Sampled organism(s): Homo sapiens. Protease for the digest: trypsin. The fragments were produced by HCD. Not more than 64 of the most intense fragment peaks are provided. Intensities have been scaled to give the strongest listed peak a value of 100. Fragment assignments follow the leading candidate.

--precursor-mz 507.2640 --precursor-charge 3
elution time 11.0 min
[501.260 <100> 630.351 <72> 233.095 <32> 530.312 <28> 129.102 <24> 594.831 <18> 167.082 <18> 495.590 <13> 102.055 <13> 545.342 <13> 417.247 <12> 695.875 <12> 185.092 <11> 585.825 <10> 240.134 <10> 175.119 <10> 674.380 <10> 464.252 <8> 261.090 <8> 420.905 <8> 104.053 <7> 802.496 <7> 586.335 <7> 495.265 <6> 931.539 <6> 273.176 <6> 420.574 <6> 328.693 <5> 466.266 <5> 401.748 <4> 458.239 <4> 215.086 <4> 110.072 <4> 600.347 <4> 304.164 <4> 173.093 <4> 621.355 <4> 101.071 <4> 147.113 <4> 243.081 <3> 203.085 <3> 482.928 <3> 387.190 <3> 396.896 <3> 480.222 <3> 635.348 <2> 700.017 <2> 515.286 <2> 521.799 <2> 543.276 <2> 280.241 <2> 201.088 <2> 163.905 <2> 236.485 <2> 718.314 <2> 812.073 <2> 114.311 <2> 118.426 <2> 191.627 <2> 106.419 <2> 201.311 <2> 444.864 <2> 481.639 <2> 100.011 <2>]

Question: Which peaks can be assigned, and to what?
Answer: y1 at 175.119, y2 at 304.164, y3 at 417.247, y4 at 545.342, y4^2+ at 273.176, y5 at 674.380, y6^2+ at 401.748, y7 at 931.539, y7^2+ at 466.266, y8^2+ at 530.312, y9^2+ at 594.831, y10^2+ at 630.351, y10^3+ at 420.574, y11^2+ at 695.875, y11^3+ at 464.252, b2 at 261.090, b6 at 718.314, y5-18^2+ at 328.693, y8-17^2+ at 521.799, y9-18^2+ at 585.825, y10-18^2+ at 621.355, b2-18 at 243.081, b9-18^2+ at 543.276, a1 at 102.055, a2 at 233.095, precursor-18^3+ at 501.260, internal AE-28 at 173.093, internal AE at 201.088, internal MA at 203.085, internal EKE at 387.190, internal EKEK at 515.286, imm(M) at 104.053, y10^3+ isotope at 420.905

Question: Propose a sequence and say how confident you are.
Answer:
1. EMAEKEKEKIER [firm]